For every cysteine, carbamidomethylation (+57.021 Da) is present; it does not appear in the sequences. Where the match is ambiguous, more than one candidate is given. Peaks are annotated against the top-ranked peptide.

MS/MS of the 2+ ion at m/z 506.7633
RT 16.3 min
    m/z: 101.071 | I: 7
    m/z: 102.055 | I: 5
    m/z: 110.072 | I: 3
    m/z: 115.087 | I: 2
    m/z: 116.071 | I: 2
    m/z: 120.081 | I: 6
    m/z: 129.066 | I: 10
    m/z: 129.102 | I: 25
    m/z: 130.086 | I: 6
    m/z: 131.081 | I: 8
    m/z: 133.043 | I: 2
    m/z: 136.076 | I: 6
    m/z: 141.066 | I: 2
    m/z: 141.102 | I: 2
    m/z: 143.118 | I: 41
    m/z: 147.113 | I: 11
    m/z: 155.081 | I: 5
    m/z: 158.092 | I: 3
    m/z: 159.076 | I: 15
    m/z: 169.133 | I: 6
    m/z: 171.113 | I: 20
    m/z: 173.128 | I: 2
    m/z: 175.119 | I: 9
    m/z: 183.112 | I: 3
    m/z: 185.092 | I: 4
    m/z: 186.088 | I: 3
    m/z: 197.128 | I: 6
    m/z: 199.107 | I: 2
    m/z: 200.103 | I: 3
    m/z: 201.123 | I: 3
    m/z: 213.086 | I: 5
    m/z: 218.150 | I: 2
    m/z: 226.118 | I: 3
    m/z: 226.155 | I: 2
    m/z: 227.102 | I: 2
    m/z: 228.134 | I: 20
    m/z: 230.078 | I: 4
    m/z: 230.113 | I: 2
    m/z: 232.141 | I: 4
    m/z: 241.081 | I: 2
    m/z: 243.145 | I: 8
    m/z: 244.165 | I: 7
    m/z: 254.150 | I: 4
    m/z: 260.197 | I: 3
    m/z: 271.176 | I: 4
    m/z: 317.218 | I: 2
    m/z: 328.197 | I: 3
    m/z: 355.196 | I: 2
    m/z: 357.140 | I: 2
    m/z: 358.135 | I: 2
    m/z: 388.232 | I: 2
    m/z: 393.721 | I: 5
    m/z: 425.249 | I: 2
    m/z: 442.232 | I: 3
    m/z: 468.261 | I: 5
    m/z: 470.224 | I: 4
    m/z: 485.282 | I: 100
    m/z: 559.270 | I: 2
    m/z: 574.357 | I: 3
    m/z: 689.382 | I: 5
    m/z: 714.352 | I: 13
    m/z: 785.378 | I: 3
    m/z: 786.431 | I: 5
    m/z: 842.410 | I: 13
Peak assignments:
* 175.12 = y1
* 232.14 = y2
* 388.23 = y4
* 485.28 = y5
* 714.35 = y8
* 842.41 = y10
* 171.11 = b2
* 228.13 = b3
* 158.09 = y1-NH3
* 143.12 = a2
* 101.07 = int(GA-CO)
* 129.07 = int(GA)
* 155.08 = int(PG)
* 185.09 = int(DP-CO)
* 186.09 = int(GAG)
* 213.09 = int(DP)
* 230.08 = int(GGD)
* 254.15 = int(PGV)
Peptide call: GLGAGGDPGVGR
Reliability: near certain, 99%
Formula: C41H69N15O15
Mass error: +2.3 ppm
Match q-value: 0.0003
Protein: Cell division protein FtsZ (PHATRDRAFT_56595, B7G5F6)
Protein positions: 127-138
Measured neutral mass: 1011.512 Da
Residues the ladder does not order: G1-L2, G5-D7, G9-V10

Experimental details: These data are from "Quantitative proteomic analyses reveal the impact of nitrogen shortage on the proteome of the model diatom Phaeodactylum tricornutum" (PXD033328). The sample is from Phaeodactylum tricornutum. The peptides come from proteins digested with trypsin. The peptide ions were fragmented by HCD; the mass spectrometer was Q Exactive HF.